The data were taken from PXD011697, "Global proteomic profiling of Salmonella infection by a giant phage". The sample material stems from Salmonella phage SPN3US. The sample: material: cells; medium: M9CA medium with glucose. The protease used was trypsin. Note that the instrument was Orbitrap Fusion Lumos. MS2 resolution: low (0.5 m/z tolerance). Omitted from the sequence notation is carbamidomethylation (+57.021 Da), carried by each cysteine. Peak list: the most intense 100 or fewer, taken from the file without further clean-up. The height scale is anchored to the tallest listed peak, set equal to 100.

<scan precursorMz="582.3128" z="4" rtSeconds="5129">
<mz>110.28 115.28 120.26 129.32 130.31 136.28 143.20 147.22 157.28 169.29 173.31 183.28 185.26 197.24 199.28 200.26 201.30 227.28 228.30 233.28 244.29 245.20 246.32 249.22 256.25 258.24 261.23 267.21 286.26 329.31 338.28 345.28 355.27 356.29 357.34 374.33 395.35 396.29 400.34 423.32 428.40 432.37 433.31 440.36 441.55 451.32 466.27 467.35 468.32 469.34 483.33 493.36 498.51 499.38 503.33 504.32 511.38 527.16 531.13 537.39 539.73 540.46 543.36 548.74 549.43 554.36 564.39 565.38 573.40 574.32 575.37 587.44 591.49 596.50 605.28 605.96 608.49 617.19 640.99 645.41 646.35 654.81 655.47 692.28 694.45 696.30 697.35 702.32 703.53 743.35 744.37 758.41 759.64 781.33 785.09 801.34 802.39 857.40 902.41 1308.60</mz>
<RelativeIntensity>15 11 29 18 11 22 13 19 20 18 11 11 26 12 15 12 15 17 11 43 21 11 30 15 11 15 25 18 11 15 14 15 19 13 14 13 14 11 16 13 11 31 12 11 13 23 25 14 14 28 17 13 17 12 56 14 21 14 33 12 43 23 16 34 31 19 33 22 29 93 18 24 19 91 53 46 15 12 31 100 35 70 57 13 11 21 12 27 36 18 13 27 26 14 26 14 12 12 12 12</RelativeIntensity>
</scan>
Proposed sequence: EHALFM[+15.9949]HLTLVPYLAAAGEVK [firm, 99%]
Formula: C108H168N26O29S
Theoretical neutral mass: 2325.2191 Da
Matched intensity: 40%
Bond coverage: 15 of 20
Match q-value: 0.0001
Neutral mass: 2325.222 Da
Order not shown by the fragments: E1-H2, F5-L8, G18-E19
Peaks accounted for:
| m/z | ion |
|---|---|
| 147.22 | y1+ |
| 246.32 | y2+ |
| 432.37 | y4+ |
| 503.33 | y5+ |
| 574.32 | y6+ |
| 645.41 | y7+ |
| 758.41 | y8+ |
| 267.21 | b2+ |
| 338.28 | b3+ |
| 451.32 | b4+ |
| 498.51 | b8++ |
| 548.74 | b9++ |
| 605.28 | b10++ |
| 1308.60 | b11+ |
| 654.81 | b11++ |
| 703.53 | b12++ |
| 785.09 | b13++ |
| 249.22 | b2-H2O+ |
| 596.50 | b10-H2O++ |
| 110.28 | Imm-H |
| 120.26 | Imm-F |
| 136.28 | Imm-Y |
| 504.32 | y5+ iso1 |
| 575.37 | y6+ iso1 |
| 646.35 | y7+ iso1 |